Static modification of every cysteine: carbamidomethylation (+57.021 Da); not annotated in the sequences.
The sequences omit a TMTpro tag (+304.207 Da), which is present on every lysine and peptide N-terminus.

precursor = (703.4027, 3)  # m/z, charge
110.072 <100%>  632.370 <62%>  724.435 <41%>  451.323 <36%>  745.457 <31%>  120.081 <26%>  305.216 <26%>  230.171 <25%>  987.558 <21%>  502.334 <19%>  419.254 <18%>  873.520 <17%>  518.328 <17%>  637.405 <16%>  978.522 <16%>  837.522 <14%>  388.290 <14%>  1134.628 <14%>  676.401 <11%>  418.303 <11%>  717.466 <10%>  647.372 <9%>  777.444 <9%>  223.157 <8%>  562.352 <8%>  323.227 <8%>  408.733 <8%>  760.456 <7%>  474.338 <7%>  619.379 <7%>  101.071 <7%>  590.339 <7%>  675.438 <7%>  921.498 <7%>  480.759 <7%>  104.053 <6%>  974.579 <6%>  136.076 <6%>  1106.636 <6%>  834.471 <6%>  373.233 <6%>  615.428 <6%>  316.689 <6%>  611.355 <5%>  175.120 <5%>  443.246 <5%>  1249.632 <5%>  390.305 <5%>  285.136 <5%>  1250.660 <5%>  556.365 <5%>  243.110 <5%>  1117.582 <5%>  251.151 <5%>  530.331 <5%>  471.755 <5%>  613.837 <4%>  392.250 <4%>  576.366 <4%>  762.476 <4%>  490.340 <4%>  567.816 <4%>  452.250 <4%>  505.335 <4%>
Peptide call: NVNIQNFHISWK (99%)
Calculated monoisotopic mass: 2107.1824 Da
Bonds covered: 10 of 11
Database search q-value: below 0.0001
Protein: Alpha-actinin-1 (Actn1, Q7TPR4)
Organism: Mus musculus
Order not fixed by the main ion series: N1-V2
Labelled peaks:
- 451.32: y1
- 637.41: y2
- 724.44: y3
- 837.52: y4
- 974.58: y5
- 518.33: b2
- 632.37: b3
- 745.46: b4
- 873.52: b5
- 987.56: b6
- 1134.63: b7
- 717.47: a4
- 1106.64: a7
- 223.16: int(HI-CO)
- 243.11: int(QN)
- 251.15: int(HI)
- 285.14: int(FH)
- 101.07: imm(Q)
- 110.07: imm(H)
- 120.08: imm(F)
- 305.22: tag ion

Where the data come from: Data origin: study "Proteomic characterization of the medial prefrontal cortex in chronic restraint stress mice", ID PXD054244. Sample from Mus musculus. The sample: material: medial prefrontal cortex. Digestion: trypsin. The spectra were recorded on Orbitrap Fusion Lumos.